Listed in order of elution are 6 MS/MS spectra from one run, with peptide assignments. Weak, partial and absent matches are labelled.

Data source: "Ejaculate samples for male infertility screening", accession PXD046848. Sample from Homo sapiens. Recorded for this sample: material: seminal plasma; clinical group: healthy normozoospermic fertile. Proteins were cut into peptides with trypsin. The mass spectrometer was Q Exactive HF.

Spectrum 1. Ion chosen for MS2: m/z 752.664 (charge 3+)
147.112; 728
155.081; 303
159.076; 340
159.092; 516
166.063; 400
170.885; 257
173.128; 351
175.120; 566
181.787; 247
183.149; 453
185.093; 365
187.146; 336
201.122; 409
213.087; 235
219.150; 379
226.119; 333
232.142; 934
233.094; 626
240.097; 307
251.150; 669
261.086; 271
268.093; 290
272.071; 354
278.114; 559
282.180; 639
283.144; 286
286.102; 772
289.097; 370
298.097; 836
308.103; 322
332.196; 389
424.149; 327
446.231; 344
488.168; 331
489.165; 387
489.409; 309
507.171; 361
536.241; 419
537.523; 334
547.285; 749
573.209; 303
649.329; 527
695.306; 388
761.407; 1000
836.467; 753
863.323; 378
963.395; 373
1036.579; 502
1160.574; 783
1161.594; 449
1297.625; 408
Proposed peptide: YNC[Carbamidomethyl]DFC[Carbamidomethyl]VHGNDITLTVDGR - fairly confident
Molecular formula: C94H142N28O33S2
Organism: Homo sapiens
Precursor neutral mass: 2254.970 Da
Residues whose order the peaks leave open: Y1-N2, C3-V7, G9-I12, T13-L14, V16-D17
Explained peaks:
147.112; 728 unassigned
155.081; 303 unassigned
159.076; 340 unassigned
159.092; 516 unassigned
166.063; 400 unassigned
170.885; 257 unassigned
173.128; 351 unassigned
175.120; 566 y1
181.787; 247 unassigned
183.149; 453 unassigned
185.093; 365 unassigned
187.146; 336 unassigned
201.122; 409 unassigned
213.087; 235 unassigned
219.150; 379 unassigned
226.119; 333 unassigned
232.142; 934 y2
233.094; 626 unassigned
240.097; 307 unassigned
251.150; 669 unassigned
261.086; 271 b2-NH3
268.093; 290 unassigned
272.071; 354 unassigned
278.114; 559 b2
282.180; 639 unassigned
283.144; 286 unassigned
286.102; 772 unassigned
289.097; 370 unassigned
298.097; 836 unassigned
308.103; 322 unassigned
332.196; 389 unassigned
424.149; 327 unassigned
446.231; 344 y4
488.168; 331 unassigned
489.165; 387 unassigned
489.409; 309 unassigned
507.171; 361 unassigned
536.241; 419 unassigned
537.523; 334 unassigned
547.285; 749 y5
573.209; 303 unassigned
649.329; 527 y12^2
695.306; 388 unassigned
761.407; 1000 y7
836.467; 753 unassigned
863.323; 378 unassigned
963.395; 373 unassigned
1036.579; 502 unassigned
1160.574; 783 y11
1161.594; 449 unassigned
1297.625; 408 y12

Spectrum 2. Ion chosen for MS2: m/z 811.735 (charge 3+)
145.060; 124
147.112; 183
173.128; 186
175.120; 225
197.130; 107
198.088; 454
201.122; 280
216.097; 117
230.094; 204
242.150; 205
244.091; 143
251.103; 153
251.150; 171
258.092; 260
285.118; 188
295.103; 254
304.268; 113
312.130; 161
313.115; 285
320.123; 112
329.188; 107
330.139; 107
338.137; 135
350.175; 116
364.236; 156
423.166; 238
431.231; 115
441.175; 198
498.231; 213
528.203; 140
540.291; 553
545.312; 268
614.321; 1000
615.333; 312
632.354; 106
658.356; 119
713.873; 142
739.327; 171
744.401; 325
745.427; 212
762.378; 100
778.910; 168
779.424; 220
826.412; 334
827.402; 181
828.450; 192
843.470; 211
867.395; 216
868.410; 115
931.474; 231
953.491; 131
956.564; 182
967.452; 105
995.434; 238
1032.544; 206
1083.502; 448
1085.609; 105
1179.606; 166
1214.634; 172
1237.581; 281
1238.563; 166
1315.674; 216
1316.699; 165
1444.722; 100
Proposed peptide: [Gln->pyro-Glu]-QGGSQSSYVLQTEELVANKQQR - confident
Molecular formula: C102H165N31O38
Organism: Homo sapiens
Precursor neutral mass: 2432.183 Da
Residues whose order the peaks leave open: Q1-S4, S7-Y8, L10-Q11, A17-K19
Explained peaks:
145.060; 124 unassigned
147.112; 183 unassigned
173.128; 186 unassigned
175.120; 225 y1
197.130; 107 unassigned
198.088; 454 a3
201.122; 280 unassigned
216.097; 117 unassigned
230.094; 204 unassigned
242.150; 205 unassigned
244.091; 143 unassigned
251.103; 153 unassigned
251.150; 171 unassigned
258.092; 260 unassigned
285.118; 188 a4
295.103; 254 b4-H2O
304.268; 113 unassigned
312.130; 161 unassigned
313.115; 285 b4
320.123; 112 unassigned
329.188; 107 unassigned
330.139; 107 internal GGSQ
338.137; 135 unassigned
350.175; 116 unassigned
364.236; 156 unassigned
423.166; 238 b5-H2O
431.231; 115 y3
441.175; 198 b5
498.231; 213 unassigned
528.203; 140 b6
540.291; 553 unassigned
545.312; 268 unassigned
614.321; 1000 unassigned
615.333; 312 unassigned
632.354; 106 unassigned
658.356; 119 y11^2
713.873; 142 y12-NH3^2
739.327; 171 unassigned
744.401; 325 y6
745.427; 212 unassigned
762.378; 100 unassigned
778.910; 168 y13^2
779.424; 220 unassigned
826.412; 334 unassigned
827.402; 181 unassigned
828.450; 192 y14^2
843.470; 211 y7
867.395; 216 unassigned
868.410; 115 unassigned
931.474; 231 unassigned
953.491; 131 y16^2
956.564; 182 y8
967.452; 105 unassigned
995.434; 238 unassigned
1032.544; 206 unassigned
1083.502; 448 unassigned
1085.609; 105 y9
1179.606; 166 unassigned
1214.634; 172 y10
1237.581; 281 unassigned
1238.563; 166 unassigned
1315.674; 216 y11
1316.699; 165 unassigned
1444.722; 100 unassigned

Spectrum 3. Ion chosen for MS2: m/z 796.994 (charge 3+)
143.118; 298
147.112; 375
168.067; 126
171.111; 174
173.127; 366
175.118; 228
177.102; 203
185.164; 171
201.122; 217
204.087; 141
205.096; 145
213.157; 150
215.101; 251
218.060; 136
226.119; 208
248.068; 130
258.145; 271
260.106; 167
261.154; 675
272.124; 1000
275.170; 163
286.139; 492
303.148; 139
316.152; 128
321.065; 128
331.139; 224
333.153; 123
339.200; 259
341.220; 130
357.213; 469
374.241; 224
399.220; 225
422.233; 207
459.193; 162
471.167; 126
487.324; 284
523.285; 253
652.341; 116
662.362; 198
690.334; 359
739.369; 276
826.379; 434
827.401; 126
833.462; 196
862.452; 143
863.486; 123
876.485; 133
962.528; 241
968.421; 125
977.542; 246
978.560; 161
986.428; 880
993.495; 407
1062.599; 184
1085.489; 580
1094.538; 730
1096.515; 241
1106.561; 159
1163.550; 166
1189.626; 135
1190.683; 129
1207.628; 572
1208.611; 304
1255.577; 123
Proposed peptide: GFQC[Carbamidomethyl]C[Carbamidomethyl]SSFC[Carbamidomethyl]GIVC[Carbamidomethyl]SSETFQK - confident
Molecular formula: C99H149N27O34S4
Organism: Homo sapiens
Precursor neutral mass: 2387.960 Da
Residues whose order the peaks leave open: G1-F2, C4-C9, G10-I11
Explained peaks:
143.118; 298 unassigned
147.112; 375 y1
168.067; 126 unassigned
171.111; 174 unassigned
173.127; 366 unassigned
175.118; 228 unassigned
177.102; 203 a2
185.164; 171 unassigned
201.122; 217 unassigned
204.087; 141 unassigned
205.096; 145 b2
213.157; 150 unassigned
215.101; 251 unassigned
218.060; 136 unassigned
226.119; 208 unassigned
248.068; 130 unassigned
258.145; 271 y2-NH3
260.106; 167 unassigned
261.154; 675 unassigned
272.124; 1000 unassigned
275.170; 163 y2
286.139; 492 unassigned
303.148; 139 unassigned
316.152; 128 unassigned
321.065; 128 unassigned
331.139; 224 internal C[Carbamidomethyl]GI
333.153; 123 b3
339.200; 259 unassigned
341.220; 130 unassigned
357.213; 469 unassigned
374.241; 224 unassigned
399.220; 225 unassigned
422.233; 207 y3
459.193; 162 unassigned
471.167; 126 unassigned
487.324; 284 unassigned
523.285; 253 y4
652.341; 116 y5
662.362; 198 unassigned
690.334; 359 unassigned
739.369; 276 y6
826.379; 434 y7
827.401; 126 unassigned
833.462; 196 unassigned
862.452; 143 unassigned
863.486; 123 unassigned
876.485; 133 unassigned
962.528; 241 unassigned
968.421; 125 y8-H2O
977.542; 246 unassigned
978.560; 161 unassigned
986.428; 880 y8
993.495; 407 unassigned
1062.599; 184 unassigned
1085.489; 580 y9
1094.538; 730 unassigned
1096.515; 241 unassigned
1106.561; 159 unassigned
1163.550; 166 unassigned
1189.626; 135 unassigned
1190.683; 129 unassigned
1207.628; 572 unassigned
1208.611; 304 unassigned
1255.577; 123 y11

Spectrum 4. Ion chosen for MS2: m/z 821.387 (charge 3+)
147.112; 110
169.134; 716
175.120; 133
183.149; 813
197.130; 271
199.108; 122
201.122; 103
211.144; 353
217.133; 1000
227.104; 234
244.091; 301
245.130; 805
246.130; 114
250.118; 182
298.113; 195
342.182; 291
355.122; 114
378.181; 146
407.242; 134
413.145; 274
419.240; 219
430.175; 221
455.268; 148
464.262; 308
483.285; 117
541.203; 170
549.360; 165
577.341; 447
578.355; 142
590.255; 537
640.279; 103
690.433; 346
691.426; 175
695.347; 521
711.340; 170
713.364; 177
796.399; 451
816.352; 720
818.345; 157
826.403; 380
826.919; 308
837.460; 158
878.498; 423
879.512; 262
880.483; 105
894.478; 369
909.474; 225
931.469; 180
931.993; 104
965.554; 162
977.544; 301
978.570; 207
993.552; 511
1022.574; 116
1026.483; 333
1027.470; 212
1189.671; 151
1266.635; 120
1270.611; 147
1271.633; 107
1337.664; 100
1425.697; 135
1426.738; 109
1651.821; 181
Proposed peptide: [Gln->pyro-Glu]-QWDQVEQDLADELITPQGHEK - confident
Molecular formula: C107H160N28O39
Organism: Homo sapiens
Precursor neutral mass: 2461.139 Da
Residues whose order the peaks leave open: Q1-W2, E6-L9, D11-E12, P16-E20
Explained peaks:
147.112; 110 y1
169.134; 716 unassigned
175.120; 133 unassigned
183.149; 813 unassigned
197.130; 271 unassigned
199.108; 122 unassigned
201.122; 103 unassigned
211.144; 353 unassigned
217.133; 1000 unassigned
227.104; 234 y4-NH3^2
244.091; 301 unassigned
245.130; 805 unassigned
246.130; 114 unassigned
250.118; 182 unassigned
298.113; 195 b2
342.182; 291 unassigned
355.122; 114 unassigned
378.181; 146 unassigned
407.242; 134 unassigned
413.145; 274 b3
419.240; 219 unassigned
430.175; 221 unassigned
455.268; 148 unassigned
464.262; 308 unassigned
483.285; 117 unassigned
541.203; 170 b4
549.360; 165 unassigned
577.341; 447 unassigned
578.355; 142 unassigned
590.255; 537 unassigned
640.279; 103 b5
690.433; 346 unassigned
691.426; 175 unassigned
695.347; 521 y6
711.340; 170 unassigned
713.364; 177 unassigned
796.399; 451 y7
816.352; 720 unassigned
818.345; 157 unassigned
826.403; 380 unassigned
826.919; 308 unassigned
837.460; 158 unassigned
878.498; 423 unassigned
879.512; 262 unassigned
880.483; 105 unassigned
894.478; 369 unassigned
909.474; 225 y8
931.469; 180 unassigned
931.993; 104 unassigned
965.554; 162 unassigned
977.544; 301 unassigned
978.570; 207 unassigned
993.552; 511 unassigned
1022.574; 116 y9
1026.483; 333 unassigned
1027.470; 212 unassigned
1189.671; 151 unassigned
1266.635; 120 y11
1270.611; 147 unassigned
1271.633; 107 unassigned
1337.664; 100 y12
1425.697; 135 unassigned
1426.738; 109 unassigned
1651.821; 181 unassigned

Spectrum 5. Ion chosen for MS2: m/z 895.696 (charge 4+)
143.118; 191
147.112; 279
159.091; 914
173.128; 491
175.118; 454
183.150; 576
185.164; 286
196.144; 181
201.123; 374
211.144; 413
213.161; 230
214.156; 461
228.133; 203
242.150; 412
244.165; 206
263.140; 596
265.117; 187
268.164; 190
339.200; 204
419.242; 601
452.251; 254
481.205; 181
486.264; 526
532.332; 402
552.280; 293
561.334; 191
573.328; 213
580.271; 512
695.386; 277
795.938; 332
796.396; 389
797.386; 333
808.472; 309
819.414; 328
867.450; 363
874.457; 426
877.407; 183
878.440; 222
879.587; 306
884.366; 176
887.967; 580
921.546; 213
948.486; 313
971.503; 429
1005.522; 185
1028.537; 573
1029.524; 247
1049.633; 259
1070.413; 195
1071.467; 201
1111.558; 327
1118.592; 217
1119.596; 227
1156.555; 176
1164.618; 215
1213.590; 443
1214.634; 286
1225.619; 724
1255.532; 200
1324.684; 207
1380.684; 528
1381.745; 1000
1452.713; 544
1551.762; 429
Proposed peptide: YSIGGLSPNSEYEIWVSAVNSIGQGPPSESVVTR - tentative
Precursor neutral mass: 3578.755 Da
Explained peaks:
143.118; 191 unassigned
147.112; 279 unassigned
159.091; 914 Imm-W
173.128; 491 unassigned
175.118; 454 y1
183.150; 576 unassigned
185.164; 286 unassigned
196.144; 181 unassigned
201.123; 374 unassigned
211.144; 413 unassigned
213.161; 230 unassigned
214.156; 461 unassigned
228.133; 203 unassigned
242.150; 412 unassigned
244.165; 206 unassigned
263.140; 596 unassigned
265.117; 187 unassigned
268.164; 190 unassigned
339.200; 204 unassigned
419.242; 601 unassigned
452.251; 254 unassigned
481.205; 181 unassigned
486.264; 526 y9^2
532.332; 402 unassigned
552.280; 293 unassigned
561.334; 191 y5
573.328; 213 unassigned
580.271; 512 unassigned
695.386; 277 unassigned
795.938; 332 unassigned
796.396; 389 unassigned
797.386; 333 unassigned
808.472; 309 unassigned
819.414; 328 unassigned
867.450; 363 unassigned
874.457; 426 y8
877.407; 183 unassigned
878.440; 222 unassigned
879.587; 306 unassigned
884.366; 176 unassigned
887.967; 580 unassigned
921.546; 213 unassigned
948.486; 313 unassigned
971.503; 429 y9
1005.522; 185 unassigned
1028.537; 573 y10
1029.524; 247 unassigned
1049.633; 259 unassigned
1070.413; 195 unassigned
1071.467; 201 unassigned
1111.558; 327 unassigned
1118.592; 217 unassigned
1119.596; 227 unassigned
1156.555; 176 unassigned
1164.618; 215 unassigned
1213.590; 443 y12
1214.634; 286 unassigned
1225.619; 724 unassigned
1255.532; 200 unassigned
1324.684; 207 unassigned
1380.684; 528 unassigned
1381.745; 1000 unassigned
1452.713; 544 unassigned
1551.762; 429 y29^2

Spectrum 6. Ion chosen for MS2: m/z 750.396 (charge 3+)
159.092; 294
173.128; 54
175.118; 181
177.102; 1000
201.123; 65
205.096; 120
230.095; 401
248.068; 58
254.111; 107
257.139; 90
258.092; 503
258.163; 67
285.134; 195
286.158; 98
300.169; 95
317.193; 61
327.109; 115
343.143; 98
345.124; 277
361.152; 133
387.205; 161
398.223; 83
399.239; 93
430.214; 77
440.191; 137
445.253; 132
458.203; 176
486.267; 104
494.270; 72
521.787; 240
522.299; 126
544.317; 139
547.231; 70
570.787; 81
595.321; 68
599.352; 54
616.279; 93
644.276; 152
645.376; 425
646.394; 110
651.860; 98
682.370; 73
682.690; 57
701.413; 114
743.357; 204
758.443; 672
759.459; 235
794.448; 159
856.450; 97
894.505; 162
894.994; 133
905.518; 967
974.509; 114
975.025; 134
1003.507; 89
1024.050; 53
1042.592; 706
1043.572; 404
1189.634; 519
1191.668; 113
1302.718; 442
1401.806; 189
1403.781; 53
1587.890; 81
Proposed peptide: GFPC[Carbamidomethyl]SLWVLFHFLTVQAAR - confident
Molecular formula: C108H157N27O24S
Organism: Homo sapiens
Precursor neutral mass: 2248.166 Da
Residues whose order the peaks leave open: G1-F2, S5-L6
Explained peaks:
159.092; 294 Imm-W
173.128; 54 internal SL-CO
175.118; 181 y1
177.102; 1000 a2
201.123; 65 internal SL
205.096; 120 b2
230.095; 401 internal PC[Carbamidomethyl]-CO
248.068; 58 internal C[Carbamidomethyl]S
254.111; 107 unassigned
257.139; 90 internal FH-CO
258.092; 503 internal PC[Carbamidomethyl]
258.163; 67 unassigned
285.134; 195 internal FH
286.158; 98 unassigned
300.169; 95 y3-NH3
317.193; 61 y3
327.109; 115 internal PC[Carbamidomethyl]S-H2O
343.143; 98 internal C[Carbamidomethyl]SL-H2O
345.124; 277 internal PC[Carbamidomethyl]S
361.152; 133 internal C[Carbamidomethyl]SL
387.205; 161 unassigned
398.223; 83 unassigned
399.239; 93 internal LWV
430.214; 77 unassigned
440.191; 137 unassigned
445.253; 132 y4
458.203; 176 internal PC[Carbamidomethyl]SL
486.267; 104 internal SLWV
494.270; 72 unassigned
521.787; 240 y9^2
522.299; 126 unassigned
544.317; 139 y5
547.231; 70 internal C[Carbamidomethyl]SLW
570.787; 81 unassigned
595.321; 68 y10^2
599.352; 54 unassigned
616.279; 93 unassigned
644.276; 152 b6-H2O
645.376; 425 y6
646.394; 110 unassigned
651.860; 98 y11^2
682.370; 73 unassigned
682.690; 57 unassigned
701.413; 114 y12^2
743.357; 204 internal PC[Carbamidomethyl]SLWV
758.443; 672 y7
759.459; 235 unassigned
794.448; 159 y13^2
856.450; 97 unassigned
894.505; 162 y15^2
894.994; 133 unassigned
905.518; 967 y8
974.509; 114 y16^2
975.025; 134 unassigned
1003.507; 89 unassigned
1024.050; 53 unassigned
1042.592; 706 y9
1043.572; 404 unassigned
1189.634; 519 y10
1191.668; 113 unassigned
1302.718; 442 y11
1401.806; 189 y12
1403.781; 53 unassigned
1587.890; 81 y13